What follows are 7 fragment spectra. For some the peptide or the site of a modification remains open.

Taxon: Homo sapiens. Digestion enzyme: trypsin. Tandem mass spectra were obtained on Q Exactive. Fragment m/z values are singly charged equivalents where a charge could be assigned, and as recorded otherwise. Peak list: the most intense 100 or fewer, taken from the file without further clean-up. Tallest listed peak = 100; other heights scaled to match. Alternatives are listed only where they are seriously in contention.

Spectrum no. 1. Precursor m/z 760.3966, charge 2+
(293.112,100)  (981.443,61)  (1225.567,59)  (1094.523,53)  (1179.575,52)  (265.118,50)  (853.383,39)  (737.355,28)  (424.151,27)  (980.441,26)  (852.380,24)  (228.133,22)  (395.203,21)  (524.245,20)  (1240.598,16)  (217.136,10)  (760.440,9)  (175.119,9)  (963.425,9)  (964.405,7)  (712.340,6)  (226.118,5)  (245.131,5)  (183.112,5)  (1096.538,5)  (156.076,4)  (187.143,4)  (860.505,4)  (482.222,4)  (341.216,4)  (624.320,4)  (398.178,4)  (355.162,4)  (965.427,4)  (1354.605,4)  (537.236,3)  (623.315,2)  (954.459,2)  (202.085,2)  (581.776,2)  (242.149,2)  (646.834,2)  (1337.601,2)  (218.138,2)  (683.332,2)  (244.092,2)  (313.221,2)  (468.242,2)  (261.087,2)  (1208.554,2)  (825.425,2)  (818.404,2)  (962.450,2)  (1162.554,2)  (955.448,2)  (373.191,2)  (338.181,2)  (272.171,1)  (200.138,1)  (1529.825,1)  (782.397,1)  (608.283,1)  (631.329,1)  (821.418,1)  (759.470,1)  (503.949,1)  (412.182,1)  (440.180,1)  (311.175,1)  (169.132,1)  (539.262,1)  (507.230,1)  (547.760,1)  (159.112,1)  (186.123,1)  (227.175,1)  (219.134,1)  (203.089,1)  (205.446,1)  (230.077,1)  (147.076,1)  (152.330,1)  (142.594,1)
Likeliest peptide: GAVLPQEISQVNQH [85%]; or something else [15%]
Precursor mass error: -0.3 ppm
Intensity explained: 14%
Peak assignments: 156.076: y1; 200.138: a3; 228.133: b3; 313.221: a4; 341.216: b4; 398.178: y3; 581.776: y10-NH3^2; 608.283: y5-NH3; 646.834: y11^2; 712.340: y6; 825.425: y7; 954.459: y8; 1162.554: y10-NH3; 1179.575: y10

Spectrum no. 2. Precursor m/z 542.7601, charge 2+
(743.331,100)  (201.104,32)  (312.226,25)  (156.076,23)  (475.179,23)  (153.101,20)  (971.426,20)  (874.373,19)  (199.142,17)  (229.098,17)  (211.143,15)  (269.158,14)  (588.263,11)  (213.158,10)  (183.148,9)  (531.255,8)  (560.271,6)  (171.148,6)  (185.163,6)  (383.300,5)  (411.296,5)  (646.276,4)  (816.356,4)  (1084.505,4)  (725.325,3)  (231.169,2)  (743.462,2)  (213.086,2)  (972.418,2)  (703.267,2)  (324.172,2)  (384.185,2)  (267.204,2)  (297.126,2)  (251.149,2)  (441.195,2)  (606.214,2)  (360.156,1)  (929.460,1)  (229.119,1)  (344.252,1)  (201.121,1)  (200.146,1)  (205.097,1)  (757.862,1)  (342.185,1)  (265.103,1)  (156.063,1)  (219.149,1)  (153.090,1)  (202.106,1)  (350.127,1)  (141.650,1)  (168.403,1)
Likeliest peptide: IPMPDFDLH [99%]
Precursor mass error: -0.2 ppm
Intensity explained: 72%
Peak assignments: 156.076: y1; 183.148: a2; 201.104: int(PM-CO); 201.121: int(DL-CO); 202.106: int(PM-CO) isotope; 211.143: b2; 213.086: int(PD); 229.098: int(PM); 229.119: int(DL); 251.149: y2-H2O; 269.158: y2; 324.172: b3-H2O; 342.185: b3; 360.156: int(PDF); 384.185: y3; 475.179: int(PDFD); 531.255: y4; 588.263: int(PDFDL); 646.276: y5; 703.267: int(PMPDFD); 725.325: y6-H2O; 743.331: y6; 816.356: b7; 874.373: y7; 971.426: y8; 1084.505: prec

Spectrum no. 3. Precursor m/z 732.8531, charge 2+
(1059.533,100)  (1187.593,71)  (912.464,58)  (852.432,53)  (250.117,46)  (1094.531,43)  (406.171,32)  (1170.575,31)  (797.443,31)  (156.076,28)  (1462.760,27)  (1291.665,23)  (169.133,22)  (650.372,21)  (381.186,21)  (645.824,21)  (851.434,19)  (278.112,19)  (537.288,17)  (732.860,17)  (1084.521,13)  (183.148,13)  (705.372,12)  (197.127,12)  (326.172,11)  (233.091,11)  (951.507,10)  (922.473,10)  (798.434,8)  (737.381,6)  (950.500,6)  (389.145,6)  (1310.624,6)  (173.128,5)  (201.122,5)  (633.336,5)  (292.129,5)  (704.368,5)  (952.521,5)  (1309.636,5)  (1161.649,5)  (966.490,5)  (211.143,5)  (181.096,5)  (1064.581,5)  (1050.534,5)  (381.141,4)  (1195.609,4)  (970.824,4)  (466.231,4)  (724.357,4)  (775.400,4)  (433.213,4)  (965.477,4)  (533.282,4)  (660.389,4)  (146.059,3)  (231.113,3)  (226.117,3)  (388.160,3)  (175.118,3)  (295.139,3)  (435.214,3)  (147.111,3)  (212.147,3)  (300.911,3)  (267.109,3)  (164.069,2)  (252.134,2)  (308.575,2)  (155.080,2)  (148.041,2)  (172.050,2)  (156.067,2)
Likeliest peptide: NYQFDFLRPQH [99%]
Precursor mass error: -2.0 ppm
Intensity explained: 53%
Peak assignments: 156.076: y1; 226.117: int(PQ); 250.117: a2; 267.109: y2-NH3; 278.112: b2; 292.129: int(YQ); 381.186: y3; 388.160: b3-H2O; 389.145: b3-NH3; 406.171: b3; 537.288: y4; 650.372: y5; 797.443: y6; 912.464: y7; 1059.533: y8; 1084.521: b8; 1170.575: y9-NH3; 1187.593: y9; 1309.636: b10

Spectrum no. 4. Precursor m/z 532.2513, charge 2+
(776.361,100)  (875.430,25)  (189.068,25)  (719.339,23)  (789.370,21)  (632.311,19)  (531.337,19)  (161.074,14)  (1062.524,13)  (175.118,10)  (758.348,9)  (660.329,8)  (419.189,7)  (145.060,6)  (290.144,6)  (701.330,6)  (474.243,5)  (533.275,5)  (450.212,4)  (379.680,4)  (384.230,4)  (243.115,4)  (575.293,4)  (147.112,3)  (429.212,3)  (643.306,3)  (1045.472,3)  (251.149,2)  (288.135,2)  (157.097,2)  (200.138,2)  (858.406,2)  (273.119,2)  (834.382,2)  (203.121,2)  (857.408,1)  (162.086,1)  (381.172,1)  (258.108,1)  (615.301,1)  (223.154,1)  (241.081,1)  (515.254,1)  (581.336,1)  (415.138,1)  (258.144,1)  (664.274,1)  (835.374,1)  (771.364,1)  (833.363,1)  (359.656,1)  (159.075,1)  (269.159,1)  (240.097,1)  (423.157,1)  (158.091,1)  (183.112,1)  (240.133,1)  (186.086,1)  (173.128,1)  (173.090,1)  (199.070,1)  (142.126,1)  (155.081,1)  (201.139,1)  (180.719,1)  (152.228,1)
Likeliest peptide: GMVGSGTNNAR [99%]
Precursor mass error: +0.4 ppm
Intensity explained: 66%
Peak assignments: 145.060: int(GS); 157.097: int(VG); 158.091: y1-NH3; 159.075: int(GT); 161.074: a2; 175.118: y1; 186.086: int(NA); 189.068: b2; 273.119: int(GTN); 288.135: b3; 379.680: y8-H2O^2; 429.212: y9-H2O^2; 474.243: y4; 575.293: y5; 632.311: y6; 701.330: y7-H2O; 719.339: y7; 758.348: y8-H2O; 776.361: y8; 858.406: y9-NH3; 875.430: y9

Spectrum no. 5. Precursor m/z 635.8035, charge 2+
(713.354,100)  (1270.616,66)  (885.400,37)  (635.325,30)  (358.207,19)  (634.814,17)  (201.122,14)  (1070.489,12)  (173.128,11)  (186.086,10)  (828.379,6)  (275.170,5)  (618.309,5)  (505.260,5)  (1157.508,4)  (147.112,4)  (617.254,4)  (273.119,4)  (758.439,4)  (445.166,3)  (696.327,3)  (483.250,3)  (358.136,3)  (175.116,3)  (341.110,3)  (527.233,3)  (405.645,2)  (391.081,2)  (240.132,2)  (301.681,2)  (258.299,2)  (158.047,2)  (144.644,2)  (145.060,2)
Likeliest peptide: LSGQGDPGSNPNK [99%]
Precursor mass error: -2.0 ppm
Intensity explained: 60%
Peak assignments: 145.060: int(SG); 147.112: y1; 173.128: a2; 186.086: int(GQ); 201.122: b2; 240.132: b3-H2O; 273.119: int(SGQ); 358.136: int(GQGD); 358.207: y3; 527.233: y11-NH3^2; 696.327: y7-NH3; 713.354: y7; 828.379: y8; 885.400: y9; 1070.489: y11; 1157.508: y12

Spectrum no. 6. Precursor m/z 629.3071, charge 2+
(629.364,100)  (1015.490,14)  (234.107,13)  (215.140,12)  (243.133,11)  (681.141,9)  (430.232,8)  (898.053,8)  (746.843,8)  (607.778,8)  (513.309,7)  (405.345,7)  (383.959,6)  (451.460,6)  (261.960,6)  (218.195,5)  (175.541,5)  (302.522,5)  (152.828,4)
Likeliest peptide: LENNDNKPVTN [65%]; or something else [35%]
Peak assignments: 215.140: a2; 234.107: y2; 243.133: b2; 430.232: y4; 1015.490: y9

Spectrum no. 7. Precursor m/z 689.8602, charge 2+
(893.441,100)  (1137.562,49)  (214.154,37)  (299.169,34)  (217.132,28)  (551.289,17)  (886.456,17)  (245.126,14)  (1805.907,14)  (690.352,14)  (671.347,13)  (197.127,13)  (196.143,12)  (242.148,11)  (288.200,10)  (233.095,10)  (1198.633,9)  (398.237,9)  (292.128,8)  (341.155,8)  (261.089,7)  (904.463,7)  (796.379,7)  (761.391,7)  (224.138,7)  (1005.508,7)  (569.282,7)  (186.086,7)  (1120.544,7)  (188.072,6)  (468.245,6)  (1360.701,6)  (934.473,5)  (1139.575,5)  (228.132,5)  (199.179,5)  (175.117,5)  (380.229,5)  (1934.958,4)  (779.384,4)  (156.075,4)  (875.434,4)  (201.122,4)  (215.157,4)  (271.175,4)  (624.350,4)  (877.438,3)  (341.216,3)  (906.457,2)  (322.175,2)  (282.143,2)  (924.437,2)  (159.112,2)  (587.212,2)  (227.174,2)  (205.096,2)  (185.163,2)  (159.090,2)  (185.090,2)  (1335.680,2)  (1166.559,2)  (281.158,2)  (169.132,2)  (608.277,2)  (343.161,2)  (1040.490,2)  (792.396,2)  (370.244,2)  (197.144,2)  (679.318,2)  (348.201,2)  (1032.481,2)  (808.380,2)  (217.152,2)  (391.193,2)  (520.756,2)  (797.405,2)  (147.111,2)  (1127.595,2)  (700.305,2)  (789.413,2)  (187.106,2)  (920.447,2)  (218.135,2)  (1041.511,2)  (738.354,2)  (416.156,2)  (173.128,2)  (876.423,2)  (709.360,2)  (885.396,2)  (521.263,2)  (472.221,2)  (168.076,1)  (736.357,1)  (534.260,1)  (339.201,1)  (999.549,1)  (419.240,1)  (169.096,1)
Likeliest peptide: QIPFPSGTPLHAN [99%]
Precursor mass error: +1.3 ppm
Intensity explained: 47%
Peak assignments: 185.090: int(PS); 186.086: y2-H2O; 214.154: a2; 215.157: a2 isotope; 217.132: int(PF-CO); 218.135: int(PF-CO) isotope; 224.138: b2-H2O; 242.148: b2; 245.126: int(PF); 322.175: b3-NH3; 339.201: b3; 341.155: y3; 343.161: int(PSGT); 348.201: int(PLH); 419.240: int(PLHA); 520.756: y10^2; 534.260: y5-NH3; 551.289: y5; 569.282: y11^2; 709.360: y7; 875.434: y9-H2O; 876.423: y9-NH3; 893.441: y9; 1120.544: y11-NH3; 1137.562: y11